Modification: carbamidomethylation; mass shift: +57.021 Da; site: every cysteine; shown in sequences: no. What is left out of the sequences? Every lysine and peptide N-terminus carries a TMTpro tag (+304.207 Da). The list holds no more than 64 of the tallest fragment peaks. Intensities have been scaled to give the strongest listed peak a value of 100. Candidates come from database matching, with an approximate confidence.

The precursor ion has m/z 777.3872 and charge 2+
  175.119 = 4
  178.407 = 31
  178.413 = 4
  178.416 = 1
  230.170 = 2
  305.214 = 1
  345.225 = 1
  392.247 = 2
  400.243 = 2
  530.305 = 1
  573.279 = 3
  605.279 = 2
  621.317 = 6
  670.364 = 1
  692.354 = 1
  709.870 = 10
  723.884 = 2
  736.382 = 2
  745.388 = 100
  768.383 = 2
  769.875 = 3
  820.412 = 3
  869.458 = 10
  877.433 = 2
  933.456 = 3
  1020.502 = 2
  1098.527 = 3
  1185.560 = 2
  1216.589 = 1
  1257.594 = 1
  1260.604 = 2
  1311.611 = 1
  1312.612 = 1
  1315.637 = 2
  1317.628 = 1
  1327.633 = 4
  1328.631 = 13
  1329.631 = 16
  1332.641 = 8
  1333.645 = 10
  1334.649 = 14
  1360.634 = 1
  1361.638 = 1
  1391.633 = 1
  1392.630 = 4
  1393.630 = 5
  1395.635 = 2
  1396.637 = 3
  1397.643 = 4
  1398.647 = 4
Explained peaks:
y1 175.119
y3 345.225
y5 530.305
y9 933.456
b1 392.247
b4 621.317
b5 692.354
b6 820.412
b7 877.433
y7-CH4SO 670.364
y9-CH4SO 869.458
y12-CH4SO 1098.527
b11-CH4SO 1216.589
b12-H2O 1361.638
prec-CH4SO 2+ 745.388
prec-H2O 2+ 768.383
cleaved tag 305.214
Candidate sequences:
#1 SGGDAQGM[Oxidation]NAAVR, 0.90
Mods: oxidation on M8; Formula: C55[13C]7H105N19[15N]2O23S; Theoretical neutral mass: 1552.7588 Da; Precursor mass error: +0.6 ppm; Explained intensity: 47%; Cleavages seen: 8 of 12; Cleavage: one end was not made by the enzyme

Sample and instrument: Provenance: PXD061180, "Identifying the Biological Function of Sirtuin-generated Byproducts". The analysed material came from Homo sapiens. Experimental condition: strain: HCT116; material: cell lysate; extract: soluble fraction after 48-58 °C heat gradient; multiplexed treatments: water control, O-acetyl-ADP-ribose, ADP-ribose, nicotinamide, NAD, AMP (1 mM each). The enzyme used for digestion was trypsin. Peptides were fragmented with HCD and the spectra were recorded on Orbitrap Fusion Lumos.